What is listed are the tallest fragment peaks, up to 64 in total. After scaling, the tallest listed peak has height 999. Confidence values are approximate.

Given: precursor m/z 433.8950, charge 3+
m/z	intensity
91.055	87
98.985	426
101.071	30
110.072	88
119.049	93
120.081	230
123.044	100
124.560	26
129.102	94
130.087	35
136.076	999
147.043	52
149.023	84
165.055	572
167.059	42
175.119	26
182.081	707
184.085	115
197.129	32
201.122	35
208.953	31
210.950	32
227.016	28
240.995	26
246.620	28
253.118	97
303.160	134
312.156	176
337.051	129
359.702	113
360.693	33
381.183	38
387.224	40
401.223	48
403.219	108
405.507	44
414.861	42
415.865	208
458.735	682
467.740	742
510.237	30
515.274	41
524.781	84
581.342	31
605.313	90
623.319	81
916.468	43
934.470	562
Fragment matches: y(1) 182.081 | y(2) 253.118 | b(4) 510.237 | b(5) 623.319 | b(6)++ 360.693 | b(8) 934.470 | b(8)++ 467.740 | b(4)-H2O++ 246.620 | b(5)-H2O 605.313 | b(5)-H2O++ 303.160 | b(7)-H2O++ 401.223 | b(8)-H2O 916.468 | b(8)-H2O++ 458.735 | b(9)-H2O++ 515.274 | PV internal 197.129 | PVD internal 312.156 | Imm-H 110.072 | Imm-Y 136.076
Match: ESHRLPVDIAY
How sure: almost certain, 99%
Mods: none | Precursor error: +1.0 ppm | Share of listed intensity explained: 61% | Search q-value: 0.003 | Peptide ends: one end was not made by the enzyme | Residues the ladder does not order: E1-R4, V7-D8

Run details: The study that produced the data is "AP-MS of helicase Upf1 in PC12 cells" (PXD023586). Sample details: organism: Rattus norvegicus; strain: PC12; material: cells; treatment: none (naive); extract: immunoprecipitate, on-bead tryptic digest; mixed pair: Upf1 IP (heavy 18O) and IgG control IP (light 16O). Digestion: trypsin. Instrument: Q Exactive; fragmentation: HCD.